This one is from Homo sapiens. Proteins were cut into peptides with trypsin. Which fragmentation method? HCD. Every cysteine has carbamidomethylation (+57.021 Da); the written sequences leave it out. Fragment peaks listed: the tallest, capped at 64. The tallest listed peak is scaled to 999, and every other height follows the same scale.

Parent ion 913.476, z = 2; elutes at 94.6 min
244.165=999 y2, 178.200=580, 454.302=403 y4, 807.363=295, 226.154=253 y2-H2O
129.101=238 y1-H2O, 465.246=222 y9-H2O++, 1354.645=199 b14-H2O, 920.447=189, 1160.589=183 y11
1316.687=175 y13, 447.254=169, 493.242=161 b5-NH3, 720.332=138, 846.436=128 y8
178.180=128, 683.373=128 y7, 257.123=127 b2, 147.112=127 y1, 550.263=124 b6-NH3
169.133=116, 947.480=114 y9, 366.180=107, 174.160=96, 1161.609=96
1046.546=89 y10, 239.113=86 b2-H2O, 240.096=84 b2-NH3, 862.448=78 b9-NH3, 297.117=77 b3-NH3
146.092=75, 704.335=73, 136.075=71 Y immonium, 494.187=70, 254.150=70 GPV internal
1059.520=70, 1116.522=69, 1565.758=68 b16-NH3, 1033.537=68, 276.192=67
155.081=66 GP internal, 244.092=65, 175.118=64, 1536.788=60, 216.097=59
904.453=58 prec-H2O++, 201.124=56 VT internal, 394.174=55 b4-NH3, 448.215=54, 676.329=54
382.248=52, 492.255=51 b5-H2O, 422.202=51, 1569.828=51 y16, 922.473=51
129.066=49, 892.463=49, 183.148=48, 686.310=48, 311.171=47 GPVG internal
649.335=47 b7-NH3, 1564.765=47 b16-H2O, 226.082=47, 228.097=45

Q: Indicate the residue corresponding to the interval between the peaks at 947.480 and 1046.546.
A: The step is 99.066; valine (V) has residue mass 99.068 and matches it.

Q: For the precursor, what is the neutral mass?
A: Neutral mass = 2 × (m/z − 1.00728) = 1824.937 Da.

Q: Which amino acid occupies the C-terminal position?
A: Lysine, K.

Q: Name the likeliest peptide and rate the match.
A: QQGPVGVNVTYGGDPIPK
Probability: 0.99

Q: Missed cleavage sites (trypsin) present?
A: No site was missed.

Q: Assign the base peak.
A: At m/z 244.165 the ion is y2, which denotes the last 2 residues (PK), charge 1+.